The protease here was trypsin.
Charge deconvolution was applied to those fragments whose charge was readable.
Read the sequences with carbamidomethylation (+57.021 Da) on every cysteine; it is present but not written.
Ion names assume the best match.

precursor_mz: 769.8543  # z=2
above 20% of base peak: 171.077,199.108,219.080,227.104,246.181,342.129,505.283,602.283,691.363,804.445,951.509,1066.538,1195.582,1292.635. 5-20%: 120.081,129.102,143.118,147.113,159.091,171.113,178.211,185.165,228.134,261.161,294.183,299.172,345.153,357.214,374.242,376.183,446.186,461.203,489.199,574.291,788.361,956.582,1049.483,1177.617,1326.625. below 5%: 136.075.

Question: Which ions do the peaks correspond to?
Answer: y1 +K = 147.113, y2 +V = 246.181, y3 +Q = 374.242, y4 +M = 505.283, y5 +W = 691.363, y6 +L = 804.445, y7 +F = 951.509, y8 +D = 1066.538, y9 +E = 1195.582, y10 +P = 1292.635, y1-H2O = 129.102, y3-NH3 = 357.214, a2 = 219.080, PE-CO internal = 199.108, PE internal = 227.104, QV internal = 228.134, FL internal = 261.161, PED internal = 342.129, WMQ internal = 446.186, PEDF internal = 489.199, PEDFL internal = 602.283, PEDFLW internal = 788.361, F immonium = 120.081, W immonium = 159.091

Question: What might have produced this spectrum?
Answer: DMPEDFLWMQVK, probability 99%

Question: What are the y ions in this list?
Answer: y1, y2, y3, y4, y5, y6, y7, y8, y9 and y10.